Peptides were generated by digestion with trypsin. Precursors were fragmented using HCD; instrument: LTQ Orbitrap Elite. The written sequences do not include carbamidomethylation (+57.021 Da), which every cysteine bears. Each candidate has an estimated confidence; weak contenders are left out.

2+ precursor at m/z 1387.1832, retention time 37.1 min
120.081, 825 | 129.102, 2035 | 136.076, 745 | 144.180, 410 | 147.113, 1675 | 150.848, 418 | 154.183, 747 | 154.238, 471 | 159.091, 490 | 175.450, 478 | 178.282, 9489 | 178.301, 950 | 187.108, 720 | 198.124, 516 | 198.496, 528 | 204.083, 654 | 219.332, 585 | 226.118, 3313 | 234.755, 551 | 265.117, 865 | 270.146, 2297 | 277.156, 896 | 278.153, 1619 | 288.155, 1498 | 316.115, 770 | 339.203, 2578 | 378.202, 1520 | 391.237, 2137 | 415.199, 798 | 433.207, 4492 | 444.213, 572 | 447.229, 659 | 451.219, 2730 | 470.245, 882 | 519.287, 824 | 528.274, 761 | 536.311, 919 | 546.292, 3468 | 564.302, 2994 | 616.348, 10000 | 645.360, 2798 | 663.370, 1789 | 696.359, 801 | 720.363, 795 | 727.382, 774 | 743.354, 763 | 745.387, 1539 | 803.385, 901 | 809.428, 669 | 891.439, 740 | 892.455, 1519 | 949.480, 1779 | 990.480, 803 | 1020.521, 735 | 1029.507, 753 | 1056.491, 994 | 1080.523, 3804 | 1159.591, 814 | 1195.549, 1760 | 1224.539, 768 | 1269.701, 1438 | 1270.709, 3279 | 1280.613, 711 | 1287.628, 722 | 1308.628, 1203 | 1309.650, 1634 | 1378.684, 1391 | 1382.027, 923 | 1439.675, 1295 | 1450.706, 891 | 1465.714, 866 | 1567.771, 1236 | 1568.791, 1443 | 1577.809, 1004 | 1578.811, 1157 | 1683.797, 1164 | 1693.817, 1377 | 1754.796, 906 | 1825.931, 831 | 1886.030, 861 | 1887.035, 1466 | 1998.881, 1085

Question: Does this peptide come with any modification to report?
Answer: No modifications to list.

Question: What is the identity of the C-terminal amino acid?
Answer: Lysine (K)

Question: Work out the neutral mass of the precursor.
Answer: 2772.352 Da, which is the difference m/z − 1.00728 multiplied by 2.

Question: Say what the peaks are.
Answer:
y5 616.348
b4-H2O 433.207
y9 1080.523
b5-H2O 546.292
int PQ 226.118
b5 564.302
b6-H2O 645.360
b4 451.219
int PQI 339.203
b3-H2O 270.146
y3 391.237
y1-H2O 129.102
b6 663.370
y8 949.480
y10 1195.549
y1 147.113
y2 278.153
y6 745.387
int TYL 378.202
y7 892.455
b3 288.155
prec-NH3++ 1378.684
b15 1693.817
y12 1439.675
y13 1567.771
y11 1308.628
b14 1578.811
a5 536.311
int YL 277.156
int PQIM 470.245
b13 1465.714
int TY 265.117
immonium F 120.081
y4 519.287
y6-H2O 727.382
int DEA 316.115
immonium Y 136.076
b9 1020.521
b2 187.108
int PQ-CO 198.124

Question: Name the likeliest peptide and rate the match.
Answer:
  SVTYLVLDEADKMLDMGFEPQIMK [confident]

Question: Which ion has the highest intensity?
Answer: The m/z 616.348 peak is y5, meaning the last 5 residues (PQIMK), charge 1+.

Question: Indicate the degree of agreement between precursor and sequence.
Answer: The expected m/z is 1387.1785, making the error +3.4 ppm.

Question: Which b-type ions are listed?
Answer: b2, b3, b4, b5, b6, b9, b13, b14 and b15.

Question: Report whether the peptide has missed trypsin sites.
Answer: Count: 1. Location: after K12.